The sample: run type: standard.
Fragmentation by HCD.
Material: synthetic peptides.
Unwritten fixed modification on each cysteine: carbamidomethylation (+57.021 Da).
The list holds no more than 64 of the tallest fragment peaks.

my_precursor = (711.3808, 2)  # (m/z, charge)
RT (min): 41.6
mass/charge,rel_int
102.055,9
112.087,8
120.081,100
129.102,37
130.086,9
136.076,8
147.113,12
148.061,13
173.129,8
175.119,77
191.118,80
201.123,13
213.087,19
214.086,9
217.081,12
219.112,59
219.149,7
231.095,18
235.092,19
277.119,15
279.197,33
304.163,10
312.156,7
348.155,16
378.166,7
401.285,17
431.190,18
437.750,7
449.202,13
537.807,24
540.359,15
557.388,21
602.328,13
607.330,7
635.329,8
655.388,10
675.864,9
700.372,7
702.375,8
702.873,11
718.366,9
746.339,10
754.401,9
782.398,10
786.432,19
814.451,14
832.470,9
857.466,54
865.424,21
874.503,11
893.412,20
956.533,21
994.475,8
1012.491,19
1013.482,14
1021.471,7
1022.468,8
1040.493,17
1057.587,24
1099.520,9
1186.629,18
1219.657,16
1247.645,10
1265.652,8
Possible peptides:
#1 AFETVAMDRLLR (confidence 0.99)
Modifications: none
Mass error: -1.8 ppm
Share of listed intensity explained: 65%
Bonds covered: 8 of 11
Measured neutral mass: 1420.747 Da
Order taken from the database: A6-D8
Fragment ions: 175.119 y1, 401.285 y3, 557.388 y4, 437.750 y7^2, 537.807 y9^2, 602.328 y10^2, 675.864 y11^2, 219.112 b2, 348.155 b3, 449.202 b4, 1021.471 b9, 1247.645 b11, 540.359 y4-NH3, 655.388 y5-NH3, 786.432 y6-NH3, 857.466 y7-NH3, 956.533 y8-NH3, 1057.587 y9-NH3, 1186.629 y10-NH3, 431.190 b4-H2O, 191.118 a2, 702.375 prec-H2O^2, 702.873 prec-NH3^2, 173.129 internal-TV-CO, 201.123 internal-TV, 213.087 internal-ET-H2O, 231.095 internal-ET, 277.119 internal-FE, 378.166 internal-FET, 102.055 E immonium, 112.087 R-NH3 immonium, 120.081 F immonium, 1022.468 b9 M+1